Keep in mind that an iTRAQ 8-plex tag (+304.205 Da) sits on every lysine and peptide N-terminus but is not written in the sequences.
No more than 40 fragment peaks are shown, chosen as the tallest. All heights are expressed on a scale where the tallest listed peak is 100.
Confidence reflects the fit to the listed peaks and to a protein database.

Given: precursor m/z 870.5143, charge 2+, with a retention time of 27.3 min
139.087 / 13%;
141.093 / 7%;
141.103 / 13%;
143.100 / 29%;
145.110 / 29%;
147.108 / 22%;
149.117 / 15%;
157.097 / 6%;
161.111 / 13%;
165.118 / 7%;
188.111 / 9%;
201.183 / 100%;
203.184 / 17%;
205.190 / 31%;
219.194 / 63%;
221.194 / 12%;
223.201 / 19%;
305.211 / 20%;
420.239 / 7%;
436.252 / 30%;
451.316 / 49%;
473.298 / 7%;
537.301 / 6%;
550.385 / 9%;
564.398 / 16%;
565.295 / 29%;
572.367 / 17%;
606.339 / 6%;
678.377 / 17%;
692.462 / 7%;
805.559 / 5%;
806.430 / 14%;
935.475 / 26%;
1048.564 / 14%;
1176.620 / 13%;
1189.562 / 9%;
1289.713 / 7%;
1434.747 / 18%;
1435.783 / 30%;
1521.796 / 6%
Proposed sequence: MELQEIQLK [0.99]
Precursor error: +1.6 ppm; Explained intensity: 32%; Bond coverage: 8 of 8; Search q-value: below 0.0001; Observed mass: 1739.014 Da; Stretches of unproven order: none
Matched peaks:
451.32 y1
564.40 y2
692.46 y3
436.25 b1
565.30 b2
678.38 b3
806.43 b4
935.48 b5
1048.56 b6
1176.62 b7
1289.71 b8
537.30 a2
305.21 whole tag

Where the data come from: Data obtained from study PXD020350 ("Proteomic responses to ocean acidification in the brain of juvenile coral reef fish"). Source species: Acanthochromis polyacanthus. Conditions of this sample: material: whole brain; time: juvenile, 5 weeks old; extract: protein, tryptic peptides, SCX fractionated; mixed channels: control and elevated CO2 (short-term, long-term, inter-generational) for sensitive and tolerant parental phenotypes. For digestion, trypsin was used. Note that the instrument was Q Exactive HF.